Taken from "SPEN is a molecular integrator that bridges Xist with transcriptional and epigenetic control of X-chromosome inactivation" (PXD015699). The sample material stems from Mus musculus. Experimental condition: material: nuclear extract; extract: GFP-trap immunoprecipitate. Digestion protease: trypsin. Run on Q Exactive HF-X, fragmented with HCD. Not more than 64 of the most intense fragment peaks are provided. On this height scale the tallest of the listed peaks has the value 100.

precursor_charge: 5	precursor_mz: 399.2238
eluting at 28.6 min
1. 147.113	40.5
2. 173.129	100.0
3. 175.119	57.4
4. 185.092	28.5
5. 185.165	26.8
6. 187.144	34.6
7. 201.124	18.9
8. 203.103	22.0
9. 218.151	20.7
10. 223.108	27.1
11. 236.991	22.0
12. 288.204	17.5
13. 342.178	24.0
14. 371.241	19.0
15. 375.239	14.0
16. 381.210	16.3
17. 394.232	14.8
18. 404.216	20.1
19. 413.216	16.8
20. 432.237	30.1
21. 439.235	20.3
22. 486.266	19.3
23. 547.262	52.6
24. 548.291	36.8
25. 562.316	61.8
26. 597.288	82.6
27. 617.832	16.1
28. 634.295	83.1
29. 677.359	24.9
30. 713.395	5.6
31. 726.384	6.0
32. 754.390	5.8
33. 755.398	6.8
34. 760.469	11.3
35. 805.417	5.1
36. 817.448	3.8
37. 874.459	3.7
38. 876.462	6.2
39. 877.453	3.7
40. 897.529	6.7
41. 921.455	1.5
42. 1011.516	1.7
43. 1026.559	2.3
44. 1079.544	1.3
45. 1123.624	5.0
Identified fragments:
562.316  y9^2+
147.113  y1
677.359  y11^2+
342.178  b5
413.216  b6
617.832  y10-H2O^2+
760.469  y6
897.529  y7
1123.624  y9
817.448  y14-NH3^2+
Sequences that fit:
1) AAGAAAIITEPEHTKERVK	90%
Mass error: +1.3 ppm
Explained intensity: 20%
Cleavages seen: 7 of 18
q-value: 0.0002
From protein: Protein RCC2 (Rcc2, Q8BK67)
Location: 76-94
Species: Mus musculus
Neutral mass: 1991.083 Da